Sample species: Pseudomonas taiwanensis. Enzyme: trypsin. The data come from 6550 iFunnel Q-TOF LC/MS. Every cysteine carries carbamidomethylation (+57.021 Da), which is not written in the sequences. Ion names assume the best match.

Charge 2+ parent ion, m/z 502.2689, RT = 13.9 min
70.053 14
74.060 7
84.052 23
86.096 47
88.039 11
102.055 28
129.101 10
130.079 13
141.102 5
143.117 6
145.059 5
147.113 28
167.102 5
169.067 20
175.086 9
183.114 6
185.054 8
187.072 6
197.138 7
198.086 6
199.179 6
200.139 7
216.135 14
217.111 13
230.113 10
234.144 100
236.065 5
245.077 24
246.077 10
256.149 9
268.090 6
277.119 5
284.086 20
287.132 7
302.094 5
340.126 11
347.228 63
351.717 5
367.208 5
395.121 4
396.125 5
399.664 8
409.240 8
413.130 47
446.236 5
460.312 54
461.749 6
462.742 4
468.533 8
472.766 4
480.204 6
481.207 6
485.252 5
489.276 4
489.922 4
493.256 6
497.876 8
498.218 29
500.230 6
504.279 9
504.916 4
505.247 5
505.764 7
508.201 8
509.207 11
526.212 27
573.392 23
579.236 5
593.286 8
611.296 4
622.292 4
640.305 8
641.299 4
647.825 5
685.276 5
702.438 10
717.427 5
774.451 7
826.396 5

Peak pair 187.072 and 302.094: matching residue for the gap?
It works out to 115.022, which fits aspartate (D) (residue mass 115.027).

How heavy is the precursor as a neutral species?
1002.523 Da. Working: subtract the proton mass 1.00728 from the m/z, then multiply by 2.

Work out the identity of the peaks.
147.113: y1
234.144: y2
347.228: y3
460.312: y4
573.392: y5
702.438: y6
351.717: y6 2+
409.240: y7 2+
187.072: b2
302.094: b3
129.101: y1-H2O
216.135: y2-H2O
284.086: b3-H2O
413.130: b4-H2O
526.212: b5-H2O
102.055: a1
493.256: parent-H2O 2+
245.077: internal DE
86.096: L/I immonium
88.039: D immonium

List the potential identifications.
{"EGDEIIISK": "secure"}

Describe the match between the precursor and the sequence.
Error -0.1 ppm vs. calculated m/z 502.2689.

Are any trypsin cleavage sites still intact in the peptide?
None.

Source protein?
Ferredoxin--NADP reductase (ICN73_12415, A0A7L9GM83), residues 86 to 94 (shared; other genes: 1).